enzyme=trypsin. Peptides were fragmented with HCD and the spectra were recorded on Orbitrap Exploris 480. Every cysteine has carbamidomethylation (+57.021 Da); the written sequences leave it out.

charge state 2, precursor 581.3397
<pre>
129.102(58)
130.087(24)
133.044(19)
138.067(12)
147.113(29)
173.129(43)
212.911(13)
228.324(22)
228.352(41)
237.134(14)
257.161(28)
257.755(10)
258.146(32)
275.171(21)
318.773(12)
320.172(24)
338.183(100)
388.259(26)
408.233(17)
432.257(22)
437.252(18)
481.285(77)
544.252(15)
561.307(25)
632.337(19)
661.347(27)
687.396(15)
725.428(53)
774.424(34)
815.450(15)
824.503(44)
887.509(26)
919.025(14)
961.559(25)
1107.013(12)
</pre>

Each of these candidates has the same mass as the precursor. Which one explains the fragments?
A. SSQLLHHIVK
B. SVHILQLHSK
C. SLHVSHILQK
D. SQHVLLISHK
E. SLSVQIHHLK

C

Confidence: 0.99
Identified fragments:
y1-H2O	129.102
y1-NH3	130.087
y1	147.113
a2	173.129
int. HV	237.134
y2-H2O	257.161
y2-NH3	258.146
y2	275.171
b3-H2O	320.172
b3	338.183
y3	388.259
b4	437.252
y8^2+	481.285
b6	661.347
y6	725.428
b7	774.424
y7	824.503
b8	887.509
y8	961.559